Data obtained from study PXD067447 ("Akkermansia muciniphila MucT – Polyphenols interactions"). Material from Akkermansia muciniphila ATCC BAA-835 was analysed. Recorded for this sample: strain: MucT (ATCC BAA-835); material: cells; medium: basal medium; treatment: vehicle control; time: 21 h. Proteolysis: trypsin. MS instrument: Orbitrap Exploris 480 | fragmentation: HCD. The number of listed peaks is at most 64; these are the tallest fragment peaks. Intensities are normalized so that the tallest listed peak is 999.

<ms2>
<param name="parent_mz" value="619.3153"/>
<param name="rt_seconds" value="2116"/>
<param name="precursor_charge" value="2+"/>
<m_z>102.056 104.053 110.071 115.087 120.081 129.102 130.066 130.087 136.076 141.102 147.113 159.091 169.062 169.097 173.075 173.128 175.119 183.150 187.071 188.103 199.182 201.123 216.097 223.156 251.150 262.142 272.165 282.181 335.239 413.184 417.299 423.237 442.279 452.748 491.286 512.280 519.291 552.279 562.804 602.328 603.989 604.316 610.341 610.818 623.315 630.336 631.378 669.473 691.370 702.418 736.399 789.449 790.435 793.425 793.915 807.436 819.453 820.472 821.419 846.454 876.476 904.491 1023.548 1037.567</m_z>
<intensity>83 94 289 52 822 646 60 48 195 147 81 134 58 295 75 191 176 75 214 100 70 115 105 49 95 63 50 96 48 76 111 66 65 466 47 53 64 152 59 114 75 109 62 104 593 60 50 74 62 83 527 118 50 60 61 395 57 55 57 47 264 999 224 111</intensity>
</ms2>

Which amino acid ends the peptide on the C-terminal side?
Arginine, R.

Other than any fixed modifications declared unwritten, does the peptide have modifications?
No modifications to list.

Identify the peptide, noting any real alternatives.
  EGFPAIAETFR	firm

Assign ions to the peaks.
904.491 -> y8+ | 120.081 -> F immonium | 623.315 -> y5+ | 736.399 -> y6+ | 452.748 -> y8++ | 807.436 -> y7+ | 169.097 -> internal PA | 187.071 -> b2+ | 175.119 -> y1+ | 552.279 -> y4+ | 141.102 -> internal PA-CO | 282.181 -> internal PAI | 102.056 -> a1+ | 413.184 -> b4-H2O+ | 423.237 -> y3+ | 169.062 -> b2-H2O+

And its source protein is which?
Rubrerythrin (Amuc_2072, B2UPB0), residues 112 to 122.

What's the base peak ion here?
m/z 904.491 is identified as y8+, representing the last 8 residues (PAIAETFR), charge 1+.

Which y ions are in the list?
y1, y3, y4, y5, y6, y7 and y8.